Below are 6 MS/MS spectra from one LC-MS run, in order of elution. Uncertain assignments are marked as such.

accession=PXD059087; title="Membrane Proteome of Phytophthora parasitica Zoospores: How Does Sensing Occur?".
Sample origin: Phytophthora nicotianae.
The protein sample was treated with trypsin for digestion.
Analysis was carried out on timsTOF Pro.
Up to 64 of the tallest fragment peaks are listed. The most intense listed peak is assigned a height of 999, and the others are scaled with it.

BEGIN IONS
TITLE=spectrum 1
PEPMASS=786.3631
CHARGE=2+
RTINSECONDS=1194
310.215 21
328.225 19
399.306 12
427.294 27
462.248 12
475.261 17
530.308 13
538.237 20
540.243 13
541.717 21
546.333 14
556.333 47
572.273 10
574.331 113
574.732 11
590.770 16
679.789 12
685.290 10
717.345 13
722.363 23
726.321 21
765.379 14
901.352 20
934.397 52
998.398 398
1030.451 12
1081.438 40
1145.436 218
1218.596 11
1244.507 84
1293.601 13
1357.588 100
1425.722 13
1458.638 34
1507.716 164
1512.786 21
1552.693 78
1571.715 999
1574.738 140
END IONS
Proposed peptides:
* LTLVM[+15.9949]PDTM[+31.9898]SMER [toss-up]
* LTLVM[+15.9949]PDTMSM[+31.9898]ER [long shot]
Identified fragments (best match): {"310.22": "b3-18", "328.23": "b3", "427.29": "b4", "546.33": "a5", "574.33": "b5", "901.35": "y7", "998.40": "y8", "1081.44": "y9-64", "1145.44": "y9", "1244.51": "y10", "1357.59": "y11", "1458.64": "y12", "1571.72": "p"}

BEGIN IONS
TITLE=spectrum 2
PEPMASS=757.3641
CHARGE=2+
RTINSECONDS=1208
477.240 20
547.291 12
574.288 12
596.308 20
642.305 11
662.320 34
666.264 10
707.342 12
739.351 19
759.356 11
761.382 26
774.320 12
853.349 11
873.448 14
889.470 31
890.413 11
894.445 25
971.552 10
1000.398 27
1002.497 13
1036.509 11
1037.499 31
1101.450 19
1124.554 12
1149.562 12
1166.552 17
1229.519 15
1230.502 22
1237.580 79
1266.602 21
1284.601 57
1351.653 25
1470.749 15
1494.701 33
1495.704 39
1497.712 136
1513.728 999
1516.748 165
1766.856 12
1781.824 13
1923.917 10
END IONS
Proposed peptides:
* YLAEFQ[+0.9840]VDDERK [very likely]
Matched intensity: 59%
Backbone bonds with an ion: 7 of 11
Order taken from the database: Y1-L2, D9-K12
Identified fragments: {"477.24": "b4", "547.29": "y4", "662.32": "y5", "761.38": "y6", "890.41": "y7", "1037.50": "y8", "1166.55": "y9", "1237.58": "y10", "1513.73": "p"}

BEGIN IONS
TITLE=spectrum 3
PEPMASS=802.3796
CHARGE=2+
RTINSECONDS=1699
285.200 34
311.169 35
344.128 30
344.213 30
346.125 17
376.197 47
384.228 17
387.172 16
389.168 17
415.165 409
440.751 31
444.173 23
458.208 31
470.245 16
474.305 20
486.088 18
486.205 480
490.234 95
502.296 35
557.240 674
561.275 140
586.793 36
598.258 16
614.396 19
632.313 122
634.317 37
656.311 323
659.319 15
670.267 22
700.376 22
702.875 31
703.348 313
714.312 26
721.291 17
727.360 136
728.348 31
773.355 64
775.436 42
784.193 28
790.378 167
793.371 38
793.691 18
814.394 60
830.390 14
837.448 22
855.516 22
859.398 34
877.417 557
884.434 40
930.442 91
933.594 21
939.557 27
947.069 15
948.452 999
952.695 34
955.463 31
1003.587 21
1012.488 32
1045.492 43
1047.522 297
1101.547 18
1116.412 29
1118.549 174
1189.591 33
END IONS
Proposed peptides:
* C[+39.9949]TVAAAVASSAAANNSR [likely]
Identified fragments: {"344.13": "b3", "376.20": "y3", "387.17": "a4", "415.17": "b4", "458.21": "a5", "486.21": "b5", "490.23": "y4", "557.24": "b6", "561.28": "y5", "586.79": "y13-17^2", "632.31": "y6", "656.31": "b7", "703.35": "y7", "773.36": "y8-17", "790.38": "y8", "793.37": "p-18^2", "859.40": "y9-18", "877.42": "y9", "930.44": "y10-18", "948.45": "y10", "1047.52": "y11", "1101.55": "y12-17", "1118.55": "y12", "1189.59": "y13"}

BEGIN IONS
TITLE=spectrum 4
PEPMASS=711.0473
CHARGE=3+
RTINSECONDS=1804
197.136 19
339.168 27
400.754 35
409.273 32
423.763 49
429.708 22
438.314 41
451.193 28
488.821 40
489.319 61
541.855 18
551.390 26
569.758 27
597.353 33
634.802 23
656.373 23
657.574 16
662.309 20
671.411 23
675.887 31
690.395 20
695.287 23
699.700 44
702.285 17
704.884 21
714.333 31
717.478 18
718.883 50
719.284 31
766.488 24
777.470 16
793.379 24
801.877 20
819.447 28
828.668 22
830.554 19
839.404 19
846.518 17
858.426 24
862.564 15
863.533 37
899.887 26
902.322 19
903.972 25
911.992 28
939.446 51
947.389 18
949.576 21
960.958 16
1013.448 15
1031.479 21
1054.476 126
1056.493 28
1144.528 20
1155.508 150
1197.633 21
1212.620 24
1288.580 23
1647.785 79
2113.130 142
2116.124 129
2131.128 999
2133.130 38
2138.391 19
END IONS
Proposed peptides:
* PVKLPISQLTDDETVNAYK [very likely]
Matched intensity: 52%
Backbone bonds with an ion: 7 of 18
Order taken from the database: P1-K3, P5-Q8, D12-E13, T14-K19
Identified fragments: {"423.76": "b8-17^2", "438.31": "b4", "488.82": "b9^2", "569.76": "y10-17^2", "634.80": "y11^2", "717.48": "b7-18", "718.88": "b13^2", "846.52": "b8-17", "863.53": "b8", "903.97": "y16^2", "939.45": "y8", "1054.48": "y9", "1155.51": "y10", "2131.13": "p"}

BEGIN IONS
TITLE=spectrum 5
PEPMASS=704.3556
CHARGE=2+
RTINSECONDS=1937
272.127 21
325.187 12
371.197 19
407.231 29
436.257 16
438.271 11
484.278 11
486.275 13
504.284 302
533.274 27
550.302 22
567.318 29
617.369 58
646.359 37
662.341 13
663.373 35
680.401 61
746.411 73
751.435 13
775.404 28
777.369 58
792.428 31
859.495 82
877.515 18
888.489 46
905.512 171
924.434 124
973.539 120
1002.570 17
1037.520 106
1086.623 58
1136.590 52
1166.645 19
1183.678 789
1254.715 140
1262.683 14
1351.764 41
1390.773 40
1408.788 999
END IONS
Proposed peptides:
* DGVVLFDTADVQ[+0.9840]K [likely]
Identified fragments: {"272.13": "b3", "371.20": "b4", "484.28": "b5", "662.34": "y6", "777.37": "y7", "924.43": "y8", "1037.52": "y9", "1136.59": "y10"}

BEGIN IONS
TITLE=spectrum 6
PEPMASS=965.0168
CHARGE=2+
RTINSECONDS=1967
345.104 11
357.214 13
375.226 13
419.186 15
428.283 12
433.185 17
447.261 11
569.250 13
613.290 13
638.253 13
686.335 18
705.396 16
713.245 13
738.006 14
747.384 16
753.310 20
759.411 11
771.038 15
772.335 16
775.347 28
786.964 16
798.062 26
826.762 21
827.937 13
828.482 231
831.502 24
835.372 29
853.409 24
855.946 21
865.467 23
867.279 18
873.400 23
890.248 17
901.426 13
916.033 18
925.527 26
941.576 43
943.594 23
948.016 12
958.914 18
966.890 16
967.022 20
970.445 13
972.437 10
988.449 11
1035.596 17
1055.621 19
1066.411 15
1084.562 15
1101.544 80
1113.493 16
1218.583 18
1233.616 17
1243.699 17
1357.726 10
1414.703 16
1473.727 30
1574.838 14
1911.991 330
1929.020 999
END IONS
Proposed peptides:
* SIGVVDDSTNIPTLEQIK [very likely]
Matched intensity: 58%
Backbone bonds with an ion: 6 of 17
Order taken from the database: S1-V4, S8-T9, P12-K18
Identified fragments: {"357.21": "b4", "686.34": "b7", "827.94": "y15-17^2", "828.48": "y7", "855.95": "y16-18^2", "941.58": "y8", "970.45": "b10-18", "988.45": "b10", "1055.62": "y9", "1101.54": "b11", "1243.70": "y11", "1473.73": "y13", "1929.02": "p"}